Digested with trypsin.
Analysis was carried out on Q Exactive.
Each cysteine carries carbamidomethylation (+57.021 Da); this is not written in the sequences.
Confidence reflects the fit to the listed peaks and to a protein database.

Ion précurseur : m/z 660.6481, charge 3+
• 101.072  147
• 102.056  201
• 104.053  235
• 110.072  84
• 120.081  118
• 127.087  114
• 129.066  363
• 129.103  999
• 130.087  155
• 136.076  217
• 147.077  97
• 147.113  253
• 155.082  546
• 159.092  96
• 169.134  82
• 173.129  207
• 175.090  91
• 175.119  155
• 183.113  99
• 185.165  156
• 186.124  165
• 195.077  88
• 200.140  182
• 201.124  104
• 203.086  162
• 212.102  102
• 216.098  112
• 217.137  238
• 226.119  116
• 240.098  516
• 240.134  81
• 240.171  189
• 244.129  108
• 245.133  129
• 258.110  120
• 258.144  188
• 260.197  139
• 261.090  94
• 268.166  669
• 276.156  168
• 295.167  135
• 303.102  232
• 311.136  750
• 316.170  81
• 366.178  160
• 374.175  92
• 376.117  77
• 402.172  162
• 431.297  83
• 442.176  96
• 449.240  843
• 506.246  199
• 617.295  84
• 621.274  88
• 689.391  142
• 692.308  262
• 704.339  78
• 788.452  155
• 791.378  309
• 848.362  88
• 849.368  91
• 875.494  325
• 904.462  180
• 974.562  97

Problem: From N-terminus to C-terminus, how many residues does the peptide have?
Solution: Its length is 17 residues.

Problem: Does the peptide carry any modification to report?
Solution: The answer is no.

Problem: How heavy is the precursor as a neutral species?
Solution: 1978.922 Da, found by subtracting 1.00728 from the m/z and multiplying the difference by 3.

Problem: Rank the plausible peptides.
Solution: EQAMIMEDKLVADTEEK [0.99]

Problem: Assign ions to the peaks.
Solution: [(129.103, "y1-18"), (240.098, "b2-18"), (791.378, "y7"), (692.308, "y6"), (147.113, "y1"), (104.053, "imm. M"), (102.056, "a1"), (506.246, "y4"), (258.144, "y2-18"), (904.462, "y8"), (276.156, "y2"), (130.087, "y1-17"), (101.072, "imm. Q"), (258.110, "b2"), (442.176, "b4-18"), (374.175, "int(IME)"), (621.274, "y5"), (316.170, "int(AMI)"), (704.339, "y12(2+)"), (376.117, "int(MED)")]

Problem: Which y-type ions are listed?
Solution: y1, y2, y4, y5, y6, y7, y8 and y12.

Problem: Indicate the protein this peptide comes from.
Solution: Heat shock protein hsp88 (hsp88, O74225), residues 558 to 574.